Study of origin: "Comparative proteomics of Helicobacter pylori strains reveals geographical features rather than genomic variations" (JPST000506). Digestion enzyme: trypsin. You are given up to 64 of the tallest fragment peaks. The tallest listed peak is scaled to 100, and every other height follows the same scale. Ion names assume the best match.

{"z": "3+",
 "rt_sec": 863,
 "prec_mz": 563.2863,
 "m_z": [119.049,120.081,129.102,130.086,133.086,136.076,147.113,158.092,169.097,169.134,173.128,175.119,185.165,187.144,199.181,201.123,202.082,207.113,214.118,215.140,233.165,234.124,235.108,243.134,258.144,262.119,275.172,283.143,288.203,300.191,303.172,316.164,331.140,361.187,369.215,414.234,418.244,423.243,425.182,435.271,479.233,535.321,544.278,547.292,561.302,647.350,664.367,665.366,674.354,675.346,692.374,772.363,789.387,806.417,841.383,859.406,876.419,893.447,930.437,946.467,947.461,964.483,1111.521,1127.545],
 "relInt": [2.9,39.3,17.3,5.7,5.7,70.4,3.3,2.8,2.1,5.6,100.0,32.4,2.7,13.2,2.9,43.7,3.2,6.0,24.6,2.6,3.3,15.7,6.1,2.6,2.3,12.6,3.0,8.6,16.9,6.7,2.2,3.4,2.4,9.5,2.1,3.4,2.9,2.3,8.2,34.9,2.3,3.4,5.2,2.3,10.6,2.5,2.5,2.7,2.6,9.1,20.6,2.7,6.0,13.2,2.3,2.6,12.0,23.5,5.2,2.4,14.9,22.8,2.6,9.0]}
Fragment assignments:
175.119 → y1
288.203 → y2
435.271 → y3
692.374 → y5
806.417 → y6
893.447 → y7
964.483 → y8
1127.545 → y9
201.123 → b2
300.191 → b3
414.234 → b4
561.302 → b5
158.092 → y1-NH3
418.244 → y3-NH3
547.292 → y4-NH3
675.346 → y5-NH3
789.387 → y6-NH3
876.419 → y7-NH3
946.467 → y8-H2O
947.461 → y8-NH3
544.278 → b5-NH3
173.128 → a2
202.082 → internal SN
207.113 → internal YA-CO
214.118 → internal VN
234.124 → internal NF-CO
235.108 → internal YA
262.119 → internal NF
361.187 → internal VNF
425.182 → internal NFY
120.081 → imm F
136.076 → imm Y
Shortlist:
  SLVNFYASNQEFIR 0.99
Calculated mass: 1686.8366 Da
Explained intensity: 82%
Cleavages seen: 11 of 13
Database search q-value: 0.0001
Source protein: DNA ligase (ligA, O25336)
Residues: 545-558